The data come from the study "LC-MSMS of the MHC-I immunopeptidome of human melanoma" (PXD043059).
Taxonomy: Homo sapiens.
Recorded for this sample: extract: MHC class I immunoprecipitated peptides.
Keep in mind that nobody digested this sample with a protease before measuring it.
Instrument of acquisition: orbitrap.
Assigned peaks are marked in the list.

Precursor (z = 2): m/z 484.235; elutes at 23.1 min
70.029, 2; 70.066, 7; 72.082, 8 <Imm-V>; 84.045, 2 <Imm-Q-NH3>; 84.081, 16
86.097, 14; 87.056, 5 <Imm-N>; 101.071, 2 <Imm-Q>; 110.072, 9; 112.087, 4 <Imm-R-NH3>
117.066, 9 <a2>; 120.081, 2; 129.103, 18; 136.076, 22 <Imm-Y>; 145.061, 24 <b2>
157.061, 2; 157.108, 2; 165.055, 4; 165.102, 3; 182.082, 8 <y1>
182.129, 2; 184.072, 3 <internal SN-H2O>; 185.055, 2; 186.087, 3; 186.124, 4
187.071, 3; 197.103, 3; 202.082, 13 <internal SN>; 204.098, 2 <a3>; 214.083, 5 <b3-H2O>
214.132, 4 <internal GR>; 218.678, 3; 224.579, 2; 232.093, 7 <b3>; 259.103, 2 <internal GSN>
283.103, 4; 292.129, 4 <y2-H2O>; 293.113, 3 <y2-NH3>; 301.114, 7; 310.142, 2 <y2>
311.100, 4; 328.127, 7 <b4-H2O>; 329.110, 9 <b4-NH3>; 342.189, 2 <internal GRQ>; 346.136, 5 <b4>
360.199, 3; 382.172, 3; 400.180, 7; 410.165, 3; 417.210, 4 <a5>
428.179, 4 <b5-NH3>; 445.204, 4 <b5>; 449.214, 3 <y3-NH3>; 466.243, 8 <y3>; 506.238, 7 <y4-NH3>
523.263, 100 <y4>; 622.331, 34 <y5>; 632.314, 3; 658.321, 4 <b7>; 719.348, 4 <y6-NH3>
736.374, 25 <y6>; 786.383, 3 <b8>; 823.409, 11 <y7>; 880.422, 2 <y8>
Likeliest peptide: SGSNVGRQY
Est. probability: 99%
Molecular formula: C39H62N14O15 | Calculated mass: 966.4519 Da | Backbone bonds with an ion: 8 of 8 | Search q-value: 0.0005 | From protein: E3 ubiquitin-protein ligase MYCBP2 (MYCBP2, O75592) | Protein's organism: Homo sapiens | Neutral mass: 966.455 Da